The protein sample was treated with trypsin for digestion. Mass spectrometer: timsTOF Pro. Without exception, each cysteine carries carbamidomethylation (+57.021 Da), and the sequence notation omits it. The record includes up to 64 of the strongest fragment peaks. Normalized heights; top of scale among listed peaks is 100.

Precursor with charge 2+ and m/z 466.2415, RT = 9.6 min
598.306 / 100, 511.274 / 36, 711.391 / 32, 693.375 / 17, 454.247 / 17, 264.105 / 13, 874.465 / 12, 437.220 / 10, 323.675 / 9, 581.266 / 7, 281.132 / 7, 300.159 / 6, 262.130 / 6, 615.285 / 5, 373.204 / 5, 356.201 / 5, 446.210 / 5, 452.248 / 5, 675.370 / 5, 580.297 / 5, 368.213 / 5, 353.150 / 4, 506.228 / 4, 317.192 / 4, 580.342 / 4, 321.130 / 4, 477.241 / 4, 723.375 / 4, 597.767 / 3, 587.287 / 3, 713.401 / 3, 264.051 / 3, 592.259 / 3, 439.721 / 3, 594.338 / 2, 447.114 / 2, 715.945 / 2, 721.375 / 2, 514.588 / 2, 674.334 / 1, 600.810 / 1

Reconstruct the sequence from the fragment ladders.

The precursor m/z of 466.2415 at charge 2+ translates to a neutral mass of 930.468 Da.

The y series is read from the C-terminus and starts from water plus a proton (19.018):
y? 317.192: +298.174 = an open gap
y? 454.247: +137.055 = H
y? 511.274: +57.027 = G
y? 598.306: +87.032 = S
y? 711.391: +113.085 = L/I
y? 874.465: +163.074 = Y
What is left from the last y ion to MH+: 57.01 = G

Putting the steps together: GYLSGH[298.174 Da]. This is not a full sequence. L stands for leucine or isoleucine, which have the same mass.

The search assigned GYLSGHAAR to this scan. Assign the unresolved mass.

- AAR: calculated 298.175, observed 298.174
Peptide mass: 930.467 Da (calculated).

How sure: 99%
Peaks accounted for:
- 317.192: y3
- 356.201: y7(2+)
- 437.220: y4-NH3
- 454.247: y4
- 511.274: y5
- 580.297: y6-H2O
- 598.306: y6
- 615.285: b6
- 693.375: y7-H2O
- 711.391: y7
- 874.465: y8